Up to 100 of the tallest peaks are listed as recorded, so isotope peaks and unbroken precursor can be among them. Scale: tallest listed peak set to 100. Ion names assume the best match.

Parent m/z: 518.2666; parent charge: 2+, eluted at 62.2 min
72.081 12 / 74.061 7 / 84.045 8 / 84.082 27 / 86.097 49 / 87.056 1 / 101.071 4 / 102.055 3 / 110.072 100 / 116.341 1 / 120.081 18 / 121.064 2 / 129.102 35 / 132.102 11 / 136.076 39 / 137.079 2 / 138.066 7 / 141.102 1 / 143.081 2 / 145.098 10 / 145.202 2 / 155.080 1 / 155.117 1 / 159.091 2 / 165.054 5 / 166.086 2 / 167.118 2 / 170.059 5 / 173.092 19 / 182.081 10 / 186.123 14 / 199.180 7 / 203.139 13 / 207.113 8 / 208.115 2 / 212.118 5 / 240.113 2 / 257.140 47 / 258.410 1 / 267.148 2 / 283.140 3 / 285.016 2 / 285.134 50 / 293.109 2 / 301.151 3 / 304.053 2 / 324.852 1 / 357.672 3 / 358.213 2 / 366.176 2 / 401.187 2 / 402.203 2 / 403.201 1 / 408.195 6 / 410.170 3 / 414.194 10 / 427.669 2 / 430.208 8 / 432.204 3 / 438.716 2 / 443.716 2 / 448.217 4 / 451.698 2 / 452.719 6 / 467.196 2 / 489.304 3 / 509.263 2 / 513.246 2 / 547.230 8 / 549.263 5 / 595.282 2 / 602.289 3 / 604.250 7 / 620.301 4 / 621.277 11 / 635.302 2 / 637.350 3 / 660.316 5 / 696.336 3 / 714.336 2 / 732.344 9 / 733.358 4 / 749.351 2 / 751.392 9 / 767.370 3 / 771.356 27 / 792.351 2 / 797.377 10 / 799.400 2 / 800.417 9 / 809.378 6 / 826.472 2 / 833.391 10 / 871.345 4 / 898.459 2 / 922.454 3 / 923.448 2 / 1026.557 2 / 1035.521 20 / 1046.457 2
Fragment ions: y1+ +L = 132.102 | y2+ +A = 203.139 | y5+ +GKT = 489.304 | y7+ +FD = 751.392 | y8+ +F = 898.459 | b2+ +HF = 285.134 | b3+ +F = 432.204 | b4+ +D = 547.230 | b5+ +G = 604.250 | b6+ +K = 732.344 | b7+ +T = 833.391 | b8++ +A = 452.719 | b3-H2O+ = 414.194 | b6-H2O+ = 714.336 | b6-H2O++ = 357.672 | b7-H2O++ = 408.195 | b8-H2O++ = 443.716 | a2+ = 257.140 | prec-H2O++ = 509.263 | prec+ = 1035.521 | internal TA-CO = 145.098 | internal TA-H2O = 155.080 | internal TA = 173.092 | internal GK = 186.123 | internal DGK = 301.151 | internal FFD = 410.170 | internal FDGK = 448.217 | T immonium = 74.061 | K-NH3 immonium = 84.082 | L/I immonium = 86.097 | H immonium = 110.072 | F immonium = 120.081
Best match: HFFDGKTAL, confident
PTMs: none | Molecular formula: C49H70N12O13 | Theoretical neutral mass: 1034.5185 Da | Error: +0.1 ppm | Matched intensity: 59% | Cleavages seen: 8 of 8 | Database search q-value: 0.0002

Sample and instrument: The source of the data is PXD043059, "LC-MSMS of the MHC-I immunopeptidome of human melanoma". Sample species: Homo sapiens. Recorded for this sample: extract: MHC class I immunoprecipitated peptides. Peptides analyzed as is, no protease digest. Analysis was carried out on orbitrap.